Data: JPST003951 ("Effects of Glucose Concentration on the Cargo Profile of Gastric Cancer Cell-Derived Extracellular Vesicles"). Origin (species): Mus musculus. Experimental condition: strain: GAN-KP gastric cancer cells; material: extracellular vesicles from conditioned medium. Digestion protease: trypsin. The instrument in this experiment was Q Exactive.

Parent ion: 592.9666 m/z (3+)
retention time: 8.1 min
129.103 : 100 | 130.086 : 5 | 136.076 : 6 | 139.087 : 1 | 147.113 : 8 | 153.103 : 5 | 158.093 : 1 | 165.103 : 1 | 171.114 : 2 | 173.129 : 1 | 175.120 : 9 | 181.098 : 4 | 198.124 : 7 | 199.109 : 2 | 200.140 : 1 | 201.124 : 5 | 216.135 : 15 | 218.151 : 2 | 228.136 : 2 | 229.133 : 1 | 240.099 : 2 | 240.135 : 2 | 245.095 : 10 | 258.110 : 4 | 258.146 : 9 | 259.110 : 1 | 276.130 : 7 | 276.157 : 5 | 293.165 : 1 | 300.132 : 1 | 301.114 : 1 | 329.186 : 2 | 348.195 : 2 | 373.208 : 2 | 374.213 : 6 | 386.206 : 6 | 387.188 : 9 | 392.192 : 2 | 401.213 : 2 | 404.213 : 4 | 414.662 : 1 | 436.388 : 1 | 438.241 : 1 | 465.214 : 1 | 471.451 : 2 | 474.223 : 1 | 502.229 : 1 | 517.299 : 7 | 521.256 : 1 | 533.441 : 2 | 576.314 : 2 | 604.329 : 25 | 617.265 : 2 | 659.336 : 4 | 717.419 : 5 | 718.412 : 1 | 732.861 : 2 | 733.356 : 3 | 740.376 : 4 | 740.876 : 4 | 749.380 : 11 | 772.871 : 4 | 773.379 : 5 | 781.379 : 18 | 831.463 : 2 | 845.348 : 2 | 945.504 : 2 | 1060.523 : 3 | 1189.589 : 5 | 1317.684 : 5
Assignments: 147.113 y1 | 276.157 y2 | 404.213 y3 | 517.299 y4 | 604.329 y5 | 717.419 y6 | 831.463 y7 | 945.504 y8 | 1060.523 y9 | 1189.589 y10 | 1317.684 y11 | 659.336 y11^2 | 732.861 y12^2 | 781.379 y13^2 | 521.256 y13^3 | 216.135 b2 | 129.103 y1-18 | 130.086 y1-17 | 258.146 y2-18 | 386.206 y3-18 | 387.188 y3-17 | 749.380 y13-64^2 | 772.871 y13-17^2 | 198.124 b2-18 | 199.109 b2-17 | 465.214 b8-17^2 | 617.265 int PM(+15.99)KED | 773.379 y13-17^2 iso1
Proposed peptides:
- SKPM(+15.99)KEDNNLSLQEK, probability 99%
Modifications: oxidation on M4
Intensity explained: 70%
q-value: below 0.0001
From protein: Ras GTPase-activating-like protein IQGAP1 (Iqgap1, Q9JKF1)
Location: 1441-1455
Measured neutral mass: 1775.878 Da
Order not shown by the fragments: S1-K2